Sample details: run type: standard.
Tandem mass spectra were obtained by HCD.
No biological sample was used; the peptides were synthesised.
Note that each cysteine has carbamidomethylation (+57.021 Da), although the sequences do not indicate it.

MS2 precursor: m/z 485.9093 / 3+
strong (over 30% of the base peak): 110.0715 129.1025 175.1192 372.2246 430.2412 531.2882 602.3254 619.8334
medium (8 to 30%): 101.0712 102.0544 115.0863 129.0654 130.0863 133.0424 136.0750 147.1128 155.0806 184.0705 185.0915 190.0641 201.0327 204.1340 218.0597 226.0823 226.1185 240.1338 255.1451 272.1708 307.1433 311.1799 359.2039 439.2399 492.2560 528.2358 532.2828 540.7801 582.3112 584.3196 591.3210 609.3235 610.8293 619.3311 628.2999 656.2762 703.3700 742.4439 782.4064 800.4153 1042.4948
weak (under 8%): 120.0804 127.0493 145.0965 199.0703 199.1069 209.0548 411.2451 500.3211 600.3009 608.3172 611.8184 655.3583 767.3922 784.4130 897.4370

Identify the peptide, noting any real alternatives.
GCGPRQPTATASPR - 99%

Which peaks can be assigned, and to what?
- y1, 175.1192
- y2, 272.1708
- y3, 359.2039
- y4, 430.2412
- y5, 531.2882
- y6, 602.3254
- y7, 703.3700
- y11²⁺, 591.3210
- y12²⁺, 619.8334
- b2, 218.0597
- b5, 528.2358
- y2-NH3, 255.1451
- y6-H2O, 584.3196
- y8-H2O, 782.4064
- y11-H2O²⁺, 582.3112
- y12-H2O²⁺, 610.8293
- a2, 190.0641
- internal-GP, 155.0806
- internal-SP, 185.0915
- internal-PT, 199.1069
- internal-QP, 226.1185
- internal-GPR, 311.1799
- internal-GPRQ, 439.2399
- imm(Q), 101.0712
- imm(C(cam)), 133.0424

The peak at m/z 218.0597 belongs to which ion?
m/z 218.0597 is b2: the first 2 residues (GC), charge 1+.

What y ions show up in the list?
y1, y2, y3, y4, y5, y6, y7, y11 and y12.

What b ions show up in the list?
b2 and b5.

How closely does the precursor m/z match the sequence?
The calculated m/z comes out at 485.9089, for an error of +0.8 ppm.